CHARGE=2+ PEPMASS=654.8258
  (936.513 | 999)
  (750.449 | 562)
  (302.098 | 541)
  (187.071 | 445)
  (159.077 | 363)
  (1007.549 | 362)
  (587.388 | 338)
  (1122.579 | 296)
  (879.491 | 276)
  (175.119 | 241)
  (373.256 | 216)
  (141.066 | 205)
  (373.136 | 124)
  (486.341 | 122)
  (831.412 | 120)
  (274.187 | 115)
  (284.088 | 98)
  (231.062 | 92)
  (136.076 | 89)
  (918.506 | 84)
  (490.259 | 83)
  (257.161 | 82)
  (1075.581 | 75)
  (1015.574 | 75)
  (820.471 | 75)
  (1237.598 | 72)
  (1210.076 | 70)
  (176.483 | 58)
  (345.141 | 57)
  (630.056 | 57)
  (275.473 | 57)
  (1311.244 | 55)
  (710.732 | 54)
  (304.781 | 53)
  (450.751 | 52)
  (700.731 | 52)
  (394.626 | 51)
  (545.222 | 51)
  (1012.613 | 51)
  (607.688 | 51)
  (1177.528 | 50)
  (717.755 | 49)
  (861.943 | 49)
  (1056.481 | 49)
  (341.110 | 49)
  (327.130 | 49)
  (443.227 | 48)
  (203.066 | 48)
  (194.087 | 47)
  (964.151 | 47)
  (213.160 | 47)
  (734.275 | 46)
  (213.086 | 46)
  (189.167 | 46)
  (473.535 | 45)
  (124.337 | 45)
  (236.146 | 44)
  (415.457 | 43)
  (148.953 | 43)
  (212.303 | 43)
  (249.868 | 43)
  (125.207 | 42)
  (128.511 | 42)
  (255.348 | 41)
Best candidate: ADDAGEYTIVVR, 99%
Mods: none
Explained intensity: 71%
Bonds covered: 11 of 11
Taxon: Homo sapiens
Residues whose order the peaks leave open: none
Peak assignments:
  (936.513 | 999) (y8+)
  (750.449 | 562) (y6+)
  (302.098 | 541) (b3+)
  (187.071 | 445) (b2+)
  (159.077 | 363) (a2+)
  (1007.549 | 362) (y9+)
  (587.388 | 338) (y5+)
  (1122.579 | 296) (y10+)
  (879.491 | 276) (y7+)
  (175.119 | 241) (y1+)
  (373.256 | 216) (y3+)
  (141.066 | 205) (n/a)
  (373.136 | 124) (b4+)
  (486.341 | 122) (y4+)
  (831.412 | 120) (n/a)
  (274.187 | 115) (y2+)
  (284.088 | 98) (b3-H2O+)
  (231.062 | 92) (internal DD)
  (136.076 | 89) (imm Y)
  (918.506 | 84) (y8-H2O+)
  (490.259 | 83) (n/a)
  (257.161 | 82) (y2-NH3+)
  (1075.581 | 75) (n/a)
  (1015.574 | 75) (n/a)
  (820.471 | 75) (n/a)
  (1237.598 | 72) (y11+)
  (1210.076 | 70) (n/a)
  (176.483 | 58) (n/a)
  (345.141 | 57) (a4+)
  (630.056 | 57) (n/a)
  (275.473 | 57) (n/a)
  (1311.244 | 55) (n/a)
  (710.732 | 54) (n/a)
  (304.781 | 53) (n/a)
  (450.751 | 52) (n/a)
  (700.731 | 52) (n/a)
  (394.626 | 51) (n/a)
  (545.222 | 51) (n/a)
  (1012.613 | 51) (n/a)
  (607.688 | 51) (n/a)
  (1177.528 | 50) (n/a)
  (717.755 | 49) (n/a)
  (861.943 | 49) (n/a)
  (1056.481 | 49) (n/a)
  (341.110 | 49) (n/a)
  (327.130 | 49) (n/a)
  (443.227 | 48) (n/a)
  (203.066 | 48) (internal DD-CO)
  (194.087 | 47) (n/a)
  (964.151 | 47) (n/a)
  (213.160 | 47) (internal IV)
  (734.275 | 46) (n/a)
  (213.086 | 46) (n/a)
  (189.167 | 46) (n/a)
  (473.535 | 45) (n/a)
  (124.337 | 45) (n/a)
  (236.146 | 44) (n/a)
  (415.457 | 43) (n/a)
  (148.953 | 43) (n/a)
  (212.303 | 43) (n/a)
  (249.868 | 43) (n/a)
  (125.207 | 42) (n/a)
  (128.511 | 42) (n/a)
  (255.348 | 41) (n/a)

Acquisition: The sample derives from Homo sapiens. Recorded for this sample: clinical group: histologically normal; time: adult; material: esophagus; extract: basic reversed-phase peptide fractionation; method: basic reversed-phase fractionation, LTQ Orbitrap Elite; fraction: 22. Fragmentation method: HCD.